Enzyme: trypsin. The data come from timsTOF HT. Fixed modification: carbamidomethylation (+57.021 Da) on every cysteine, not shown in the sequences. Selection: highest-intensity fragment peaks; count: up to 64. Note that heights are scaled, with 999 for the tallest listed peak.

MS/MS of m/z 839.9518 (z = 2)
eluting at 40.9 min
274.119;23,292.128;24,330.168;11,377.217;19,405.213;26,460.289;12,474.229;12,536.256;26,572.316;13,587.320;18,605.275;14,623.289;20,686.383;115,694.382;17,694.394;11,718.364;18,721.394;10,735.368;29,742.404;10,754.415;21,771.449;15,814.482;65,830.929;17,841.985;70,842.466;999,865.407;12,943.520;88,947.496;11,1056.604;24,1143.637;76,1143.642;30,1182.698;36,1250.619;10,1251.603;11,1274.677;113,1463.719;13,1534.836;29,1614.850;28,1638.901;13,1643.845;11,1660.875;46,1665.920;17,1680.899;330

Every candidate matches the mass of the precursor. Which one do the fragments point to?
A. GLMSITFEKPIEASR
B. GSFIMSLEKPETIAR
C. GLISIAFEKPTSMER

B, GSFIMSLEKPETIAR. Matched b and y ions: 0 for A, 15 for B and 2 for C.

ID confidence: 99%
Assigned peaks: 460.289 is y4, 686.383 is y6, 814.482 is y7, 943.520 is y8, 1056.604 is y9, 1143.637 is y10, 572.316 is y10^2, 1274.677 is y11, 694.382 is y12^2, 1534.836 is y13, 292.128 is b3, 405.213 is b4, 536.256 is b5, 623.289 is b6, 865.407 is b8, 274.119 is b3-18, 605.275 is b6-18, 718.364 is b7-18, 377.217 is a4, 830.929 is parent-18^2, 330.168 is int SLE